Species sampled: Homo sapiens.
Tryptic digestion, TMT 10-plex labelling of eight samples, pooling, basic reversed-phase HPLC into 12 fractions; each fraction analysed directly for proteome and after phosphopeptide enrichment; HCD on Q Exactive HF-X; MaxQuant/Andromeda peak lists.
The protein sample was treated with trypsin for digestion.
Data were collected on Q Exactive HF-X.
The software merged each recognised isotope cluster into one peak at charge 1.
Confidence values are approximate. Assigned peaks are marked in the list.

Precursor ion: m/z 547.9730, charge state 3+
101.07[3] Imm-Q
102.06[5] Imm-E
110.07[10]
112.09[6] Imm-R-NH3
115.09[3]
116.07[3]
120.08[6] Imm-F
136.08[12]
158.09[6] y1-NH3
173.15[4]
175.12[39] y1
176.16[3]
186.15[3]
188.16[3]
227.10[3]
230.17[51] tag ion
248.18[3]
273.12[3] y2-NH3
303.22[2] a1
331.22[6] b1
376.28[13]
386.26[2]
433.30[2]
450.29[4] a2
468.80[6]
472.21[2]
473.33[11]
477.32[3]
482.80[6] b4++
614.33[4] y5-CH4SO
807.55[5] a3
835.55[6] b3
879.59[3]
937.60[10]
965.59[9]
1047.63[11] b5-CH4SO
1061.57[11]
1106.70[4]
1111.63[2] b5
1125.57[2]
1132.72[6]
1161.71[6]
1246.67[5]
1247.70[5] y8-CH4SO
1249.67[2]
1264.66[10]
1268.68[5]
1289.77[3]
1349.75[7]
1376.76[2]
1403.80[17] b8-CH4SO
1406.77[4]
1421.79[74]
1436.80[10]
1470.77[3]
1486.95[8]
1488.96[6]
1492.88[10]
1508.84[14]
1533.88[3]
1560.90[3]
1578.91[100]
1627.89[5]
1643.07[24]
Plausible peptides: {"(+229.16)-TFK(+229.16)EM(+15.99)LQDR": "strong"}
Modified residues: a TMT 6/10/11-plex tag on the N-terminus, a TMT 6/10/11-plex tag on K3 and oxidation on M5
Elemental formula: C66[13C]8H122N16[15N]2O21S
Precursor error: +0.6 ppm
Source protein: LIM domain only protein 7 (LMO7, Q8WWI1)
Location: 780-788
Precursor neutral mass: 1640.897 Da